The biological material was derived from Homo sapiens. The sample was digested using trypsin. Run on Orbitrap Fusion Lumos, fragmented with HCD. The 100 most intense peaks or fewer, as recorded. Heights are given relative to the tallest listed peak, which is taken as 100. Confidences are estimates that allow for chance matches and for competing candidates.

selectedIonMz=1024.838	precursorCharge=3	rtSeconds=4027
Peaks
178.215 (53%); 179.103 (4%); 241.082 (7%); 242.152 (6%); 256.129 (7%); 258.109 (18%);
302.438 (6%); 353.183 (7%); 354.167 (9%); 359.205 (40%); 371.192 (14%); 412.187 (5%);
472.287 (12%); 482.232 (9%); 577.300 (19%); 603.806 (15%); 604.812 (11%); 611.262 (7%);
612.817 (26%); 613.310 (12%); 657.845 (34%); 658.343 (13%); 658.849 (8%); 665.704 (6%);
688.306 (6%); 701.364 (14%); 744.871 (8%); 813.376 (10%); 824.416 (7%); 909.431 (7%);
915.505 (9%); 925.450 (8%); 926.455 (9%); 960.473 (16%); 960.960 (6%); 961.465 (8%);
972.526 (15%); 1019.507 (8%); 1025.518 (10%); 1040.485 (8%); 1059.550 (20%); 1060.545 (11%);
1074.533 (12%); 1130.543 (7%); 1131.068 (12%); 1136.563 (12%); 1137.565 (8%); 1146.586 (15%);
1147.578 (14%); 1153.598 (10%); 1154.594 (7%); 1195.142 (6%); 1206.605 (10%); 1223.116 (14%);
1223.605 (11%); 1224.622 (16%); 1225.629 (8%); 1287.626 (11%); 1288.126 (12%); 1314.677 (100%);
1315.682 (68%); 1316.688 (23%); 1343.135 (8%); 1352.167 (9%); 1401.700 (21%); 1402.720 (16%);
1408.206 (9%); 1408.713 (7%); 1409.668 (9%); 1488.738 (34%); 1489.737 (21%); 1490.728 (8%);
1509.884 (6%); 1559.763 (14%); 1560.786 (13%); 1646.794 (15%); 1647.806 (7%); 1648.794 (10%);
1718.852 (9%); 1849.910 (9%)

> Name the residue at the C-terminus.
Arginine, symbol R.

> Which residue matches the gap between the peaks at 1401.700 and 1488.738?
Measured gap 87.038 versus residue mass 87.032: a match to serine (S).

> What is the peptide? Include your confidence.
QEIQEGQINIAMASASSPASSGGSGK[GG]LPSR
Match probability: 99%

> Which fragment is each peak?
- b2-NH3, 241.082
- internal IQ, 242.152
- internal SPA, 256.129
- b2, 258.109
- b3-H2O, 353.183
- b3-NH3, 354.167
- y3, 359.205
- b3, 371.192
- y4, 472.287
- b4-NH3, 482.232
- b5-NH3, 611.262
- y13(2+), 657.845
- y13(2+) 13C, 658.343
- y13(2+) 13C2, 658.849
- y14(2+), 701.364
- y15(2+), 744.871
- b7, 813.376
- b8-NH3, 909.431
- y8, 915.505
- b8, 926.455
- y20(2+), 960.473
- y9, 972.526
- b9, 1040.485
- y10, 1059.550
- y10 13C, 1060.545
- b10-NH3, 1136.563
- b10-NH3 13C, 1137.565
- y11, 1146.586
- b10, 1153.598
- b10 13C, 1154.594
- b11-H2O, 1206.605
- y25(2+), 1223.116
- b11, 1224.622
- b11 13C, 1225.629
- y26(2+), 1287.626
- y26(2+) 13C, 1288.126
- y13, 1314.677
- y13 13C, 1315.682
- y13 13C2, 1316.688
- y27-NH3(2+), 1343.135
- y14, 1401.700
- y28(2+), 1408.206
- y28(2+) 13C, 1408.713
- b13-NH3, 1409.668
- y15, 1488.738
- y15 13C, 1489.737
- y15 13C2, 1490.728
- y16, 1559.763
- y17, 1646.794
- y17 13C, 1647.806

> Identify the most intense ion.
Peak m/z 1314.677 -> y13: the last 13 residues (PASSGGSGKLPSR), charge 1+.

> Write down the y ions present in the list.
y3, y4, y8, y9, y10, y11, y13, y14, y15, y16, y17, y20, y25, y26 and y28.